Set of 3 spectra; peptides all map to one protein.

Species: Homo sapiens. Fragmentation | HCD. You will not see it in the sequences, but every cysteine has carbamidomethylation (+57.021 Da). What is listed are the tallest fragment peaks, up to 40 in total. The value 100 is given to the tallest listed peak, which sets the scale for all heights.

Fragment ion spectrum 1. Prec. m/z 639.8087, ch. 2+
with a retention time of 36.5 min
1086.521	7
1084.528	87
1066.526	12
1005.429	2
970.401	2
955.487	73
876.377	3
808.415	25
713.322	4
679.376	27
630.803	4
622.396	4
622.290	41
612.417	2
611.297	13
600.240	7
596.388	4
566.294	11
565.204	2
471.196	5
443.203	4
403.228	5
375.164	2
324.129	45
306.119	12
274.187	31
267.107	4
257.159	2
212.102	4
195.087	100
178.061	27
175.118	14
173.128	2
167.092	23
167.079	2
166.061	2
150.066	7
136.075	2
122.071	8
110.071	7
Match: GHEFELYEVR
Reliability: very high, 99%
Peak annotations:
ion	m/z
immonium H	110.071
immonium Y	136.075
a(2)+	167.092
y(1)+	175.118
b(2)+	195.087
y(2)-NH3+	257.159
HE internal	267.107
y(2)+	274.187
b(3)-H2O+	306.119
b(3)+	324.129
y(3)+	403.228
a(4)+	443.203
b(4)+	471.196
y(4)+	566.294
b(5)+	600.240
y(9)++	611.297
prec-H2O++	630.803
y(5)+	679.376
b(6)+	713.322
y(6)+	808.415
y(7)+	955.487
b(8)+	1005.429
y(8)-H2O+	1066.526
y(8)+	1084.528

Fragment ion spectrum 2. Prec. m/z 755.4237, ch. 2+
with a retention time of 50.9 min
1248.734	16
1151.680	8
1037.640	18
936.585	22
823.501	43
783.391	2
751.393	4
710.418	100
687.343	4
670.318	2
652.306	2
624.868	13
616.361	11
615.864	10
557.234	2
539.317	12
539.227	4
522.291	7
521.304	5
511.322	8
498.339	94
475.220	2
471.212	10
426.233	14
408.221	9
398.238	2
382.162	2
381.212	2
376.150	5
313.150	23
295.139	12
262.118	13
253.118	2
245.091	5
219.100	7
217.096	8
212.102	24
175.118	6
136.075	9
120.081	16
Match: FNPNTLLPDPLLR
Reliability: very high, 99%
Peak annotations:
ion	m/z
immonium F	120.081
y(1)+	175.118
NP internal	212.102
b(2)-NH3+	245.091
b(2)+	262.118
PNT-H2O internal	295.139
PNT internal	313.150
PNTL internal	426.233
y(4)+	498.339
PNTLL internal	539.317
b(5)-NH3+	557.234
y(11)-H2O++	615.864
y(11)-NH3++	616.361
y(11)++	624.868
b(6)-NH3+	670.318
b(6)+	687.343
y(6)+	710.418
y(7)+	823.501
y(8)+	936.585
y(9)+	1037.640
y(10)+	1151.680
y(11)+	1248.734

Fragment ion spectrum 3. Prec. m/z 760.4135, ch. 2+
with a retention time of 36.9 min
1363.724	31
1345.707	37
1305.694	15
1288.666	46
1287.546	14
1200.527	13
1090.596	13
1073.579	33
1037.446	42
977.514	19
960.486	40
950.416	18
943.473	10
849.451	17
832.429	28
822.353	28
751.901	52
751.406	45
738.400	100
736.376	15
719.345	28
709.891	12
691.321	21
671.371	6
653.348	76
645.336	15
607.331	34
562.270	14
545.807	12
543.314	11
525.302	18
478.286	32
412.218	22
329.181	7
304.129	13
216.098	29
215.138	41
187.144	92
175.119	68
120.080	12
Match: TISQLQIEEFRR
Reliability: very high, 99%
Peak annotations:
ion	m/z
immonium F	120.080
y(1)+	175.119
a(2)+	187.144
b(2)+	215.138
SQ internal	216.098
ISQ internal	329.181
b(4)-H2O+	412.218
y(3)+	478.286
b(5)-H2O+	525.302
b(5)+	543.314
y(8)++	545.807
y(4)+	607.331
y(10)++	653.348
b(6)+	671.371
y(11)++	709.891
y(5)-NH3+	719.345
y(5)+	736.376
prec-H2O++	751.406
prec-NH3++	751.901
y(6)-NH3+	832.429
y(6)+	849.451
y(7)-NH3+	960.486
y(7)+	977.514
y(8)-NH3+	1073.579
y(8)+	1090.596
y(10)-NH3+	1288.666
y(10)+	1305.694
b(11)+	1345.707
Likely also present: FSSYSQMENWSR/2 at m/z 761.32, with y(4)+ 562.270, y(6)+ 822.353, y(7)+ 950.416, y(8)+ 1037.446, y(10)+ 1287.546

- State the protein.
  Carbonic anhydrase-related protein (CA8, P35219).

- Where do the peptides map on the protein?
  GHEFELYEVR (107-116), FNPNTLLPDPLLR (201-213), TISQLQIEEFRR (241-252).

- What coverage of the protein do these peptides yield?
  12%, that is 35 of 290 residues.